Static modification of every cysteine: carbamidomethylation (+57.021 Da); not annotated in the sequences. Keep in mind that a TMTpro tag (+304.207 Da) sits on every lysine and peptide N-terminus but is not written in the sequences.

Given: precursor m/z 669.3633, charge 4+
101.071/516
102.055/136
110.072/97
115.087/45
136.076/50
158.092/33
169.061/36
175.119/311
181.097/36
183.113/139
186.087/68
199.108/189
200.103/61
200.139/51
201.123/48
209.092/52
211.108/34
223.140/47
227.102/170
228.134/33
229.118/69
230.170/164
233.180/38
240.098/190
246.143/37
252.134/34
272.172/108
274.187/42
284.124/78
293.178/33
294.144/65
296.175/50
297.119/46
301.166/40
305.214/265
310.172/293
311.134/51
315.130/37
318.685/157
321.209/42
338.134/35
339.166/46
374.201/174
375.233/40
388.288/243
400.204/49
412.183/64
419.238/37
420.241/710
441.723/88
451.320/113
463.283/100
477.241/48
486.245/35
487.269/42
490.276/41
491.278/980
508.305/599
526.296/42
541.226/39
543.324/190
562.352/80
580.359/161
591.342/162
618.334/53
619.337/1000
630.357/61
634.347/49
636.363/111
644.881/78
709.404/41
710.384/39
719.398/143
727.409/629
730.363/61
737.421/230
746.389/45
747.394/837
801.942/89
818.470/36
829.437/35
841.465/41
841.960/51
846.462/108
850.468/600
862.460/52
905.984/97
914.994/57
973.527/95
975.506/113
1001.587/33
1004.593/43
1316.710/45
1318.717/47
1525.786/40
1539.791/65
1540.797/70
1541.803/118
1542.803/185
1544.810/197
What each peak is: b3 619.337 | b2 491.278 | b4 747.394 | b1 420.241 | y7 727.409 | y13 2+ 850.468 | imm(Q) 101.071 | y1 175.119 | intact tag 305.214 | y11 2+ 737.421 | y5 543.324 | internal EP-CO 199.108 | internal EP 227.102 | a3 591.342 | y8 2+ 580.359 | a4 719.398 | internal TV-H2O 183.113 | imm(E) 102.055 | b6 975.506 | y9-NH3 2+ 636.363 | b5 846.462 | a2 463.283 | y14-H2O 2+ 905.984 | internal PEGQEK 973.527 | y12 2+ 801.942 | internal EK 562.352 | y9 2+ 644.881 | internal PEG 284.124 | internal VE 229.118 | internal GQ 186.087 | internal PEGQ 412.183 | internal AQ 200.103 | y6 630.357 | b4-NH3 730.363 | y14 2+ 914.994 | internal EP-H2O 209.092 | y13-NH3 2+ 841.960 | internal QV-CO 200.139 | internal TV 201.123 | internal EGQ-H2O 297.119 | y5-NH3 526.296 | y2 274.187 | y13-H2O 2+ 841.465 | y7-H2O 709.404 | y3 375.233 | internal PEGQE 541.226 | y7-NH3 710.384 | internal EGQ 315.130 | a5 818.470 | b5-NH3 829.437 | internal VE-H2O 211.108 | y1-NH3 158.092 | internal QV 228.134
Rank 1: DAQQVEPEGQEKPSPATVR (0.99)
Formula: C102[13C]14H190N28[15N]4O39 | Calculated monoisotopic mass: 2673.4219 Da | Intensity explained: 69% | Bond coverage: 16 of 18 | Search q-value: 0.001 | Taxon: Homo sapiens | Neutral mass: 2673.424 Da

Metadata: The sample derives from Homo sapiens. Experimental condition: strain: HEK293; material: cells; fraction: 2. The digesting enzyme was trypsin. Data were collected with HCD fragmentation on Q Exactive.